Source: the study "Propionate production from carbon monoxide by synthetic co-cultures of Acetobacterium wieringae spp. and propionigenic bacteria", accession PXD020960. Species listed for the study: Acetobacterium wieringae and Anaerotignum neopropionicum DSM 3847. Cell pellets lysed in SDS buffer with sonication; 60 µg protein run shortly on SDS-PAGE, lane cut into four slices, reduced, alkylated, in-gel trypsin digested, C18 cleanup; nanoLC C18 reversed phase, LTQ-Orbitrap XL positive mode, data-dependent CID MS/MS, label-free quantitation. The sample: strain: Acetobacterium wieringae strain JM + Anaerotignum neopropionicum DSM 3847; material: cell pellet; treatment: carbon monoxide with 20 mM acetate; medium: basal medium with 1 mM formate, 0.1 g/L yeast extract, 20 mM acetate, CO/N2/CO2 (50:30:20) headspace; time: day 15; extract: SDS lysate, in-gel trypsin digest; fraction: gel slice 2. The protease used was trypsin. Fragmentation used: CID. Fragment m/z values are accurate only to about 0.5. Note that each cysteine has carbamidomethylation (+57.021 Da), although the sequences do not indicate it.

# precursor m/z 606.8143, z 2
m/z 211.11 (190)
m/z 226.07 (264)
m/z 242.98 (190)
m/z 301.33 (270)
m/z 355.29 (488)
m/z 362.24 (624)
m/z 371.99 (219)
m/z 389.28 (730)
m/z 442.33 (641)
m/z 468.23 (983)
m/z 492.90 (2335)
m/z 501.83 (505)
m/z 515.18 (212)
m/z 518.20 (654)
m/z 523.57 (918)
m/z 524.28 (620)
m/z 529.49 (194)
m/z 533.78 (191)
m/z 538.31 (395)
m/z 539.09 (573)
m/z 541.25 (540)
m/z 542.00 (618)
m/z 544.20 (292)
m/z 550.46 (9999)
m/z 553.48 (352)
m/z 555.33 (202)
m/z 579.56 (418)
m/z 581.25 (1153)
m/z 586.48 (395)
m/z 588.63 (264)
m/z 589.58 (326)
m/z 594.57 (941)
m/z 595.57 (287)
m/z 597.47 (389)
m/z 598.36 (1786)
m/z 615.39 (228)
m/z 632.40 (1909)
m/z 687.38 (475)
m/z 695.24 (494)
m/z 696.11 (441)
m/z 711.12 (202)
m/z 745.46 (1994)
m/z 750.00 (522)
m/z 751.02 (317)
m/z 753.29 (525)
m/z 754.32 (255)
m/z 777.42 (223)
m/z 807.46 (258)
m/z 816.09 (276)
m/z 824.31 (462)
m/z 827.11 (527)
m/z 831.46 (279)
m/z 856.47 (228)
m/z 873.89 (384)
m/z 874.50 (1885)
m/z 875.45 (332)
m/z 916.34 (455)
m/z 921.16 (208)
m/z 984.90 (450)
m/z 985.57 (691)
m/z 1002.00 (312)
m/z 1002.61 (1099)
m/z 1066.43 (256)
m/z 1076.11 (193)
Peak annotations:
  211.11 b2
  389.28 y3
  468.23 b4
  492.90 y8-H2O^2
  518.20 y4
  550.46 y9^2
  581.25 b5
  615.39 y5-NH3
  632.40 y5
  745.46 y6
  807.46 b7-NH3
  856.47 y7-H2O
  874.50 y7
  875.45 y7+i
  985.57 y8-NH3
  1002.61 y8
  1066.43 b9
Candidates, best first:
1) LPQEINENQK	0.99
Modifications: none | Calculated monoisotopic mass: 1211.6146 Da | Protein's organism: Anaerotignum neopropionicum | Order not shown by the fragments: N8-Q9